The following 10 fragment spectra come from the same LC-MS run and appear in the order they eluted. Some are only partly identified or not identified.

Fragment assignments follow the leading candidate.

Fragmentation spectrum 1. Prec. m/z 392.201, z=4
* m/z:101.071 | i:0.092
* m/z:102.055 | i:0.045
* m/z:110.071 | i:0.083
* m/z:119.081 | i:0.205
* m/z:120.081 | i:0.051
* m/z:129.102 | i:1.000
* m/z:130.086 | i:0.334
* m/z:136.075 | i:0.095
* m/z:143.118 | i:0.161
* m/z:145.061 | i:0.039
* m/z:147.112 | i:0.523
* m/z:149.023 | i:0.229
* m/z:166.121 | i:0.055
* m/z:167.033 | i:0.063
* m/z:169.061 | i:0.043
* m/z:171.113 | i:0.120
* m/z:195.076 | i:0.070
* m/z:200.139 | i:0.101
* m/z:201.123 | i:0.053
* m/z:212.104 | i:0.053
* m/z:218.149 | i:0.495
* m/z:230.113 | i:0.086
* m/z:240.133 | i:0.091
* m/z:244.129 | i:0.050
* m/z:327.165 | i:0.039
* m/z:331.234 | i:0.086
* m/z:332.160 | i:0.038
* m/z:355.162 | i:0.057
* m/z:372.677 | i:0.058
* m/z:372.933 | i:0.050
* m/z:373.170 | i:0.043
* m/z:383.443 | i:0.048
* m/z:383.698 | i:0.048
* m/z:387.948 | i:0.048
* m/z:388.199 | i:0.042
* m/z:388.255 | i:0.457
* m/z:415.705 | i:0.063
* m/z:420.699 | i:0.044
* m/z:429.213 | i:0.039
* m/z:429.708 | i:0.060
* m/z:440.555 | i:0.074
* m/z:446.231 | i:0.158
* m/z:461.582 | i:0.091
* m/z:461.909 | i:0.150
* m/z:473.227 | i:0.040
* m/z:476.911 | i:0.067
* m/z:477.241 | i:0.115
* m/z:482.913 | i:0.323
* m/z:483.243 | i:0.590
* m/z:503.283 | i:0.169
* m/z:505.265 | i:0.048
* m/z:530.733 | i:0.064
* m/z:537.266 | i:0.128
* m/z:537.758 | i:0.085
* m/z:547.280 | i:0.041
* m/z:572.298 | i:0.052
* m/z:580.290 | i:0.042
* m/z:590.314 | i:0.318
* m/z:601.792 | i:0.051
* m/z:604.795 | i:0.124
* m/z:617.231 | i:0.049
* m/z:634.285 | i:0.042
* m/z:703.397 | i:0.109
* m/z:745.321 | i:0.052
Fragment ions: no assignments
Peptide call: none found

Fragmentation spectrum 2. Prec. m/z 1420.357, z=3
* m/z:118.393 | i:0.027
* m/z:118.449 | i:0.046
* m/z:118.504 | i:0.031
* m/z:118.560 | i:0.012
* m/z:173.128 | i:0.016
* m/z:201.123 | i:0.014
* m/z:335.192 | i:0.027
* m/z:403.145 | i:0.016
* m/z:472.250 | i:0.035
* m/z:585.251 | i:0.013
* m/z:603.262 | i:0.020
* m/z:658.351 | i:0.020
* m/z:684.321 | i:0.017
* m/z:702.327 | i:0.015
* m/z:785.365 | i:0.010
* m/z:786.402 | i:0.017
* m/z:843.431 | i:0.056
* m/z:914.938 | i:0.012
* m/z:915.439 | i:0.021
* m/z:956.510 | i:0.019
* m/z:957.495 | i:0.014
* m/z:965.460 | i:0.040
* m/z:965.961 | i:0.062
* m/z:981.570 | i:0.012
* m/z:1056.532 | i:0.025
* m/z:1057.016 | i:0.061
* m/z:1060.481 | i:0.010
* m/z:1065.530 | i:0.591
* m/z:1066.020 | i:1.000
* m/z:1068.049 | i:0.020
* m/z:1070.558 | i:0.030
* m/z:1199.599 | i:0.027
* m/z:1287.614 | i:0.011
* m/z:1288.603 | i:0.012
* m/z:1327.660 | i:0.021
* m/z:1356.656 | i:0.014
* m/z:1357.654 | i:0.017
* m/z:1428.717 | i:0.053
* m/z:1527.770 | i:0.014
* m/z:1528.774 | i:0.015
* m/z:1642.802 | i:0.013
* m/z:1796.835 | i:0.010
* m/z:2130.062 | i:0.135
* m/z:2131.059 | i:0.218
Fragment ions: no assignments
Peptide call: unidentified

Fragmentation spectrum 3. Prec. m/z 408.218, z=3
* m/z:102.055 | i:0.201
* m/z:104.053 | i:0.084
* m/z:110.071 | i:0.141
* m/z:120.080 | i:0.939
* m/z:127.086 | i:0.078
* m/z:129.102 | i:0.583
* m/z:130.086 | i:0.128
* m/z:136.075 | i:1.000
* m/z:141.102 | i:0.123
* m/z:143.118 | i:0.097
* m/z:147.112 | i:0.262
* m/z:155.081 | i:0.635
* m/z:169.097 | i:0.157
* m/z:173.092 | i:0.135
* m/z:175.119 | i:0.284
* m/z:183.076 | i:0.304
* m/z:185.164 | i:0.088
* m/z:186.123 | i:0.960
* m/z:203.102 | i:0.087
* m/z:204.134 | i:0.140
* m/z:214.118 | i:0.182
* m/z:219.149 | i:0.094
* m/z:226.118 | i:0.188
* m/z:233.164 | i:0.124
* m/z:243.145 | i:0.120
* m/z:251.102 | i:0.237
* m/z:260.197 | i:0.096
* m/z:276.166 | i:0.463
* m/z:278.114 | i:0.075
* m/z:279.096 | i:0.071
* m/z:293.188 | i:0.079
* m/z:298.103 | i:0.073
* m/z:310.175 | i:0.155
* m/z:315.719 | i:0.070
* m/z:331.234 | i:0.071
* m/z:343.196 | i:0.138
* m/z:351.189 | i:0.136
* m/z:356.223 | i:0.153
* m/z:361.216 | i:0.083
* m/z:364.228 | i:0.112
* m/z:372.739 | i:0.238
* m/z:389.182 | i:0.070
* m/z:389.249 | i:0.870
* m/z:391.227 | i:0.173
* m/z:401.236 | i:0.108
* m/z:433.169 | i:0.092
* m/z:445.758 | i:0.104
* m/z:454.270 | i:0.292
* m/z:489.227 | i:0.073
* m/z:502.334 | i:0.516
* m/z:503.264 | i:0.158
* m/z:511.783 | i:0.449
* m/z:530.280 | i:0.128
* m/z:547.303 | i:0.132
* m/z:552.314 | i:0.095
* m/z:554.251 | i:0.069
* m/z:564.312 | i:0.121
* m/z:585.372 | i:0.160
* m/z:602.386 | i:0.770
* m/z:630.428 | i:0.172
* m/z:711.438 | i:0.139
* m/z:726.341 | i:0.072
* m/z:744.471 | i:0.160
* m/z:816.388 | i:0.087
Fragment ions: no assignments
Peptide call: unknown

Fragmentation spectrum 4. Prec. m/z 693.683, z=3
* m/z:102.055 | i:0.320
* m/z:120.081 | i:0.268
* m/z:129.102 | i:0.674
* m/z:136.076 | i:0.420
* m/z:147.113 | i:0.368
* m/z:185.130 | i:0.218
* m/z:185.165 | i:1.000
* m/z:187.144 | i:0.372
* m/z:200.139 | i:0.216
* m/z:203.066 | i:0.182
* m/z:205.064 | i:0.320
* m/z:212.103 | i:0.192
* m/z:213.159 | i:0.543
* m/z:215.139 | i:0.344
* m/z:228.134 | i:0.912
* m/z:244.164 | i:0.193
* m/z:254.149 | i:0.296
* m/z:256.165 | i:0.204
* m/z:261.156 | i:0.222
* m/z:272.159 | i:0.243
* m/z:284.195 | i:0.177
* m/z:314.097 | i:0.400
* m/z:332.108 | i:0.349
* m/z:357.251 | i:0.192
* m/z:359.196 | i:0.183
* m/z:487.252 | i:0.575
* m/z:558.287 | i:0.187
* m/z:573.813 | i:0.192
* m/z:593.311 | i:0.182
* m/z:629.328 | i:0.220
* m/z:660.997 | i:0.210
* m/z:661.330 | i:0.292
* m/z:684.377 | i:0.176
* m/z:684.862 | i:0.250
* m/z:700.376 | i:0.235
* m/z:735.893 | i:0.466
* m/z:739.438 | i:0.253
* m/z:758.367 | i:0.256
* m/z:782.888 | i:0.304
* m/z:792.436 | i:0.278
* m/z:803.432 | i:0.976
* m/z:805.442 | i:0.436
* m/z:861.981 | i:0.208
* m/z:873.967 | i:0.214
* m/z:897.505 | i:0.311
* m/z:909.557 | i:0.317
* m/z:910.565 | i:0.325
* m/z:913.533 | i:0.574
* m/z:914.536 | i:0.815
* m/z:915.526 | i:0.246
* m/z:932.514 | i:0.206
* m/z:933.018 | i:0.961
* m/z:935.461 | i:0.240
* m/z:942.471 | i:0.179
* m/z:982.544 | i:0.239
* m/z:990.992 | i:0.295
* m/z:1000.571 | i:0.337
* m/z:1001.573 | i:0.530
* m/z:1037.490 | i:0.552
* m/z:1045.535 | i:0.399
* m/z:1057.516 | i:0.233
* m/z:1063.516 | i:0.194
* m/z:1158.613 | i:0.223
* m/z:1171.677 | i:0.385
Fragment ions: no assignments
Peptide call: no reliable match
Seems to contain ions of: DSEYLATLKEGIEAAPENK, charge 3, m/z 693.34; its peaks: 147.113 y1, 203.066 b2, 261.156 y2, 332.108 b3, 487.252 y4, 558.287 y5, 629.328 y6, 758.367 y7, 1057.516 y10

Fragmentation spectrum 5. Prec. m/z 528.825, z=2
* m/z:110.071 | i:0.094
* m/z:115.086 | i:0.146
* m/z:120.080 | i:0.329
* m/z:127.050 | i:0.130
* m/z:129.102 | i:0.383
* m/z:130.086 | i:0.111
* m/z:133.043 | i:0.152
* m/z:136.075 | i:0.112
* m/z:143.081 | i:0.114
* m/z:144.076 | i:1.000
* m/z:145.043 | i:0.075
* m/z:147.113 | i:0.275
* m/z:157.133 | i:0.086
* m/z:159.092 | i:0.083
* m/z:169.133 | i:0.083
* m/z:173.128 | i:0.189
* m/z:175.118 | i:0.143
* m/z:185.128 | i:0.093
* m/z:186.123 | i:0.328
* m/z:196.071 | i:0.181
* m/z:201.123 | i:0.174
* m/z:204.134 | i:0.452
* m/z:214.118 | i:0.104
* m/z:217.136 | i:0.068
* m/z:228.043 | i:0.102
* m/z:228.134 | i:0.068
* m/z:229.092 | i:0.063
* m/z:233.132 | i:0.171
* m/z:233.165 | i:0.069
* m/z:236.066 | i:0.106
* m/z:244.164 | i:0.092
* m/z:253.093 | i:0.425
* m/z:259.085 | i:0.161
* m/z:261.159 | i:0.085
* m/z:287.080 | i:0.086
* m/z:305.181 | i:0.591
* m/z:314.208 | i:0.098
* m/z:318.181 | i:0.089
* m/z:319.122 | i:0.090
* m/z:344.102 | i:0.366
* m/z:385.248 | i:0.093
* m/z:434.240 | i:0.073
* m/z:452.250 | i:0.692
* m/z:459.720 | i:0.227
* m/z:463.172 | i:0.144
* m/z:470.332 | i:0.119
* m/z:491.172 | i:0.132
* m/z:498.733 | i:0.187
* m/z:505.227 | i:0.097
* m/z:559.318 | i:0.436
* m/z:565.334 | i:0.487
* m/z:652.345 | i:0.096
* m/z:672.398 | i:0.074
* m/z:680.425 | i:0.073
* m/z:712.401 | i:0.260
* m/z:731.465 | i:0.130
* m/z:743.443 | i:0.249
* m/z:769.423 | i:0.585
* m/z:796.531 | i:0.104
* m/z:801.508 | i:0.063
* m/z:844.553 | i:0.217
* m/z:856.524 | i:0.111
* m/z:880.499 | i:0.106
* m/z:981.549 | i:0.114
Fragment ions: 559.318 y5, 743.443 y7, 173.128 a2, 201.123 b2, 175.118 y1, 856.524 y8, 314.208 b3, 385.248 b4, 672.398 y6
Peptide call: SLIAIPSISR
Match confidence: 40%
Runners-up: SLIAIPSLSR, 40%
Leucine and isoleucine cannot be told apart here.

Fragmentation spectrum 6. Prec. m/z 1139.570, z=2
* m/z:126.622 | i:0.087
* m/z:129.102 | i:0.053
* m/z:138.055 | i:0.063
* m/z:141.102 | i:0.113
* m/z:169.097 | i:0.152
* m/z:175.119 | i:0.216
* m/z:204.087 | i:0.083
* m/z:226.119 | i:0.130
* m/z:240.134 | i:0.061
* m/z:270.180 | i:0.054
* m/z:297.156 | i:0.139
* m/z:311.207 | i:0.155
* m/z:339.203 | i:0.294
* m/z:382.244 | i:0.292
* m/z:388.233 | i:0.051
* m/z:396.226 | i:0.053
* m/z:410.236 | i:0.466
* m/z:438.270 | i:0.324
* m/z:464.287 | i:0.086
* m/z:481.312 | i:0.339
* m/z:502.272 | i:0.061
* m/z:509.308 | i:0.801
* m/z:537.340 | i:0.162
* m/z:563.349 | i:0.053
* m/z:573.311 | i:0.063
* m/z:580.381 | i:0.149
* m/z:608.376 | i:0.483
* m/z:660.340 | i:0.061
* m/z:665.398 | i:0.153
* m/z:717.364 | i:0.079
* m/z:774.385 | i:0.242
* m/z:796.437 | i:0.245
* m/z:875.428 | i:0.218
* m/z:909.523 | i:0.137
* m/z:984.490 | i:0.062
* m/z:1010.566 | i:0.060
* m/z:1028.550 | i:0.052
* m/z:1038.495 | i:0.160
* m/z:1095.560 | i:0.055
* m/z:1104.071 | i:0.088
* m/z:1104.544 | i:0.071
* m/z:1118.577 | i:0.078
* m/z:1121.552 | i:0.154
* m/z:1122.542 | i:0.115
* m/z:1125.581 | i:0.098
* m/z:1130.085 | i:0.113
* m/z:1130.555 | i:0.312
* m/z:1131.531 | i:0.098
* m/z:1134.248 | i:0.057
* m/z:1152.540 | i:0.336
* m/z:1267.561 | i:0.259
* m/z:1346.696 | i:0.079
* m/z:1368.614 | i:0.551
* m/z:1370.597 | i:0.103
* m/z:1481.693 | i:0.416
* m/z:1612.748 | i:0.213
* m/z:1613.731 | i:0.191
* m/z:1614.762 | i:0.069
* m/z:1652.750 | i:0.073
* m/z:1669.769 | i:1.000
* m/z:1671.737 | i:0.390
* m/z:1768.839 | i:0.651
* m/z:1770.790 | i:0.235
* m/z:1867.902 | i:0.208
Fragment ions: no assignments
Peptide call: unassigned

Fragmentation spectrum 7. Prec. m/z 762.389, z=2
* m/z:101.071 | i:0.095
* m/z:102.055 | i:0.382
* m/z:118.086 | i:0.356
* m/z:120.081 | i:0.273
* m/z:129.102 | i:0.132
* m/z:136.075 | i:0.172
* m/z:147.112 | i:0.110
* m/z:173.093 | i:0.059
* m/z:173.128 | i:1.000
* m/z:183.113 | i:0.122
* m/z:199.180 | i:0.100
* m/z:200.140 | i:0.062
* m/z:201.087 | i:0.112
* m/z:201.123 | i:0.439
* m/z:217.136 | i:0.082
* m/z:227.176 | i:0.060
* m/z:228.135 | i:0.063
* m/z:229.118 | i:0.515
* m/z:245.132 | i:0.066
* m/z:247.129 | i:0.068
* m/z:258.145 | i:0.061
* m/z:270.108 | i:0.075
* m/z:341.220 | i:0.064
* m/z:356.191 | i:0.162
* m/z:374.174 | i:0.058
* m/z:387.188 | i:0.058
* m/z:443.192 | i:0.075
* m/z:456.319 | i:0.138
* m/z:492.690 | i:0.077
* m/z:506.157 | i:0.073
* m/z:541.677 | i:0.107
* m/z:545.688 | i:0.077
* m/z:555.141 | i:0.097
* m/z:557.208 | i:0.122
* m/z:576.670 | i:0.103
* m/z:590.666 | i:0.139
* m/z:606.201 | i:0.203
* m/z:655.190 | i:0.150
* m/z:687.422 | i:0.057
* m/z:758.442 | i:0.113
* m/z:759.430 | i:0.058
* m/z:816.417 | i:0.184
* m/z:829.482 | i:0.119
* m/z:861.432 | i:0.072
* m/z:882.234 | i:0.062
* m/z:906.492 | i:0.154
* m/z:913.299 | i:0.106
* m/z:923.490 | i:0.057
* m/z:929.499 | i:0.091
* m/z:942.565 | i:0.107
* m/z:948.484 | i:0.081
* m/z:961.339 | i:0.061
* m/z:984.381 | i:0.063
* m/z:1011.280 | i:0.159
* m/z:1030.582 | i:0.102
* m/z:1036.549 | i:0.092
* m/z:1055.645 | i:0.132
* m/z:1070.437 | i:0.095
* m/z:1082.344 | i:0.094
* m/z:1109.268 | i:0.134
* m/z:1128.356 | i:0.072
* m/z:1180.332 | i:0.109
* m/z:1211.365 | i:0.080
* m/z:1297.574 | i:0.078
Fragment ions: no assignments
Peptide call: unassigned

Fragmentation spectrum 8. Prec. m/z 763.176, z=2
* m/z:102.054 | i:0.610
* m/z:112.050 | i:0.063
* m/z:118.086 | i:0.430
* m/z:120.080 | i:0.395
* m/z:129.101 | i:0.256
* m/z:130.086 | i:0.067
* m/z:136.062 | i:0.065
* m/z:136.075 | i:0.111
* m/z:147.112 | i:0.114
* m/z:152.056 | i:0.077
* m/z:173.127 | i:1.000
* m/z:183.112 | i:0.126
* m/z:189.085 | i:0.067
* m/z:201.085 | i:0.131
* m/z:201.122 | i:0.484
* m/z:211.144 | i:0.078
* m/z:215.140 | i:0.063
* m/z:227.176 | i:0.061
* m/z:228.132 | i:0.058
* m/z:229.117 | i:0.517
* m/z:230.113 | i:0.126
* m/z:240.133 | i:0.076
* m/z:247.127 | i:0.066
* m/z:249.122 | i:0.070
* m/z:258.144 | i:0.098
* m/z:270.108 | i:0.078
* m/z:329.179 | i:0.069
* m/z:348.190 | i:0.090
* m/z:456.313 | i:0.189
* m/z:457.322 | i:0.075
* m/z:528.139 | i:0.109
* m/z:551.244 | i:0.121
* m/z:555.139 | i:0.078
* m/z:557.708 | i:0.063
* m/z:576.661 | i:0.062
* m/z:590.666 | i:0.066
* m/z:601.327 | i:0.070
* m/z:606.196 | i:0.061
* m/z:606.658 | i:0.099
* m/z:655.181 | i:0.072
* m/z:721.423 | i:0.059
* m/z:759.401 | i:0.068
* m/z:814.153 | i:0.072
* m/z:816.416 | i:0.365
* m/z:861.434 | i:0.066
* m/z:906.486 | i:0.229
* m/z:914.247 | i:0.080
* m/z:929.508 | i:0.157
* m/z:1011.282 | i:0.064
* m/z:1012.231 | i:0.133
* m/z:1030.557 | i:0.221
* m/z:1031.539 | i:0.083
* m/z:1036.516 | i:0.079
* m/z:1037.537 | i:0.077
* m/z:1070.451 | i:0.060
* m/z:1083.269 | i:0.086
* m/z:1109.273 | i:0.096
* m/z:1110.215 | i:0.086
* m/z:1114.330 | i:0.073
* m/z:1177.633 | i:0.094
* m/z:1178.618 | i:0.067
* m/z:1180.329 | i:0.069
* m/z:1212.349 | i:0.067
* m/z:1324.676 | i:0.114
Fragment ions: no assignments
Peptide call: no peptide assigned

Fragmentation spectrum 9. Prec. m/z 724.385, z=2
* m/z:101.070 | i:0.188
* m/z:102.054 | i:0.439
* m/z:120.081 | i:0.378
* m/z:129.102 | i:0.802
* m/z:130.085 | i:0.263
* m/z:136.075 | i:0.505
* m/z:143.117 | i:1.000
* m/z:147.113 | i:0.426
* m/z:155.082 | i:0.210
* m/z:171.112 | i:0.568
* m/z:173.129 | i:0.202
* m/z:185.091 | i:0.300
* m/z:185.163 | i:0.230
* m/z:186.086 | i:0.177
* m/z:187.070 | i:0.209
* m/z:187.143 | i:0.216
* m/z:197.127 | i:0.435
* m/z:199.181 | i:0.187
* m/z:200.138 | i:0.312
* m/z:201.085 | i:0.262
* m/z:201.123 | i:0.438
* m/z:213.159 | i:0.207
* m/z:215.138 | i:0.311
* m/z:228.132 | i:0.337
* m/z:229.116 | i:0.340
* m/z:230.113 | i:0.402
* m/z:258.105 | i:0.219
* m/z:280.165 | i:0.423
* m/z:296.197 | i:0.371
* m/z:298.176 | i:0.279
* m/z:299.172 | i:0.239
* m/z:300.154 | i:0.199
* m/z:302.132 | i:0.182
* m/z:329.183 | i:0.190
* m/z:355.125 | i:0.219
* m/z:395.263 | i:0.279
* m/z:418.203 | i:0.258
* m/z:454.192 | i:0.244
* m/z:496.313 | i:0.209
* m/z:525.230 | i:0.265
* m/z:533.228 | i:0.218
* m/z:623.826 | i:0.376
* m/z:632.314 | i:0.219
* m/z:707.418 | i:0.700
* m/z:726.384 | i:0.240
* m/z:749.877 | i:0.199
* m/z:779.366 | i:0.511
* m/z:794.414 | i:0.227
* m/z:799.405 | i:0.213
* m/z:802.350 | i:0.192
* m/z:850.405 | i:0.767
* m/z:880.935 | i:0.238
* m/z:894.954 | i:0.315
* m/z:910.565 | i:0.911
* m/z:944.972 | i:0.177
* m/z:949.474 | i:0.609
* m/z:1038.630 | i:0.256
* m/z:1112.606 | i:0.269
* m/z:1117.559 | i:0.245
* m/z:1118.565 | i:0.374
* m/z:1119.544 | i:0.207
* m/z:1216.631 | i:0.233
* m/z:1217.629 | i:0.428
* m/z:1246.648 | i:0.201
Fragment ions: no assignments
Peptide call: no reliable match

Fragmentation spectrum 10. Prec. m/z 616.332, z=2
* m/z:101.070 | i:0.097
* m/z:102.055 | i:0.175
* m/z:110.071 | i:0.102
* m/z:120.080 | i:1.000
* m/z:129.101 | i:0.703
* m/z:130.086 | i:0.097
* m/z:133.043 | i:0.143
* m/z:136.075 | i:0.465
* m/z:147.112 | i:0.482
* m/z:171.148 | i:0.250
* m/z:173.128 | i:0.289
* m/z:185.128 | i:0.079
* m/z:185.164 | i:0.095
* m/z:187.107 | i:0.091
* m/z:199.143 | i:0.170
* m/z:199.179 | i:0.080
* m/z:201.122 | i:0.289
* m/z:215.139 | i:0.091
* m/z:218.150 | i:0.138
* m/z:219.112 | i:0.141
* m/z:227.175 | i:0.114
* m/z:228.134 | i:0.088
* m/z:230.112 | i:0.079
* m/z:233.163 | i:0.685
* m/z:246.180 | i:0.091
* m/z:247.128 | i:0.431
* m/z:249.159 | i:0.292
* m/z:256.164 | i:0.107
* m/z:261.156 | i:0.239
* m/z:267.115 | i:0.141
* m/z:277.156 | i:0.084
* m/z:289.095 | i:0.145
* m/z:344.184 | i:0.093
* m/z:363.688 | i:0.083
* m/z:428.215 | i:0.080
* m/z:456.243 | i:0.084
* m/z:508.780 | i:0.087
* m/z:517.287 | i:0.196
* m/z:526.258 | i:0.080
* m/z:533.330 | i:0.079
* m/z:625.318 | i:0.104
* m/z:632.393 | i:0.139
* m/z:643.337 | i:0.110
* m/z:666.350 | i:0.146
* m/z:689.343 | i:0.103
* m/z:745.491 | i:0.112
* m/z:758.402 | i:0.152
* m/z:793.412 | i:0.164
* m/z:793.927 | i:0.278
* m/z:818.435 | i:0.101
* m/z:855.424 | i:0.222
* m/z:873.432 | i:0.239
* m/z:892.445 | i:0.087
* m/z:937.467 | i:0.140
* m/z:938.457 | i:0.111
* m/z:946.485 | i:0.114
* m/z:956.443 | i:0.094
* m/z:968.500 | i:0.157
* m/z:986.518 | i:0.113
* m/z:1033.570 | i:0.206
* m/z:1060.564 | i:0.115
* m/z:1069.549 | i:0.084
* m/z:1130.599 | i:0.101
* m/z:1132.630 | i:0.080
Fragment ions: no assignments
Peptide call: not identified

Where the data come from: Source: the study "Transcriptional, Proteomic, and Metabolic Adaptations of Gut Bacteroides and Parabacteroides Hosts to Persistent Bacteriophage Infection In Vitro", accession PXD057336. The sample was digested using trypsin. Fragmentation: HCD; instrument: Orbitrap Exploris 480.